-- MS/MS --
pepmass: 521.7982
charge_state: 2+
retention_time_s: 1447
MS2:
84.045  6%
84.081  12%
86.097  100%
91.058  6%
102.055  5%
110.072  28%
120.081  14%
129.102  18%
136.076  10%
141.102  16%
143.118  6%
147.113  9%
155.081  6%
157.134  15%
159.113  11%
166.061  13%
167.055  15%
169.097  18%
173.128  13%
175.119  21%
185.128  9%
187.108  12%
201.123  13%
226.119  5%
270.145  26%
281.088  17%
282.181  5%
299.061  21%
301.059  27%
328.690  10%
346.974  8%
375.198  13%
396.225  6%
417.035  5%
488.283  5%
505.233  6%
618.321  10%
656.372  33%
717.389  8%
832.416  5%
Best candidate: ISSVPAINNK
ID confidence: very high
Chemical formula: C45H79N13O15; Calculated mass: 1041.5819 Da; Error: -0.0 ppm; Explained intensity: 45%; Cleavages seen: 5 of 9; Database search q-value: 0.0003; Precursor neutral mass: 1041.582 Da
What each peak is:
m/z 86.097: imm L/I
m/z 656.372: y6
m/z 270.145: b3-H2O
m/z 129.102: y1-H2O
m/z 173.128: a2
m/z 375.198: y3
m/z 201.123: b2
m/z 84.081: imm K-NH3
m/z 328.690: y6++
m/z 147.113: y1
m/z 396.225: internal PAIN
m/z 488.283: y4
m/z 282.181: internal PAI

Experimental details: This one is from Canis lupus familiaris. Conditions of this sample: strain: adipose-derived mesenchymal stem cells; material: secretome (conditioned culture medium); health: healthy donor; medium: serum-free DMEM low glucose, 48 h; extract: TCA/deoxycholate protein precipitation, trypsin digest. Proteins were digested with trypsin. MS instrument: Q Exactive Plus.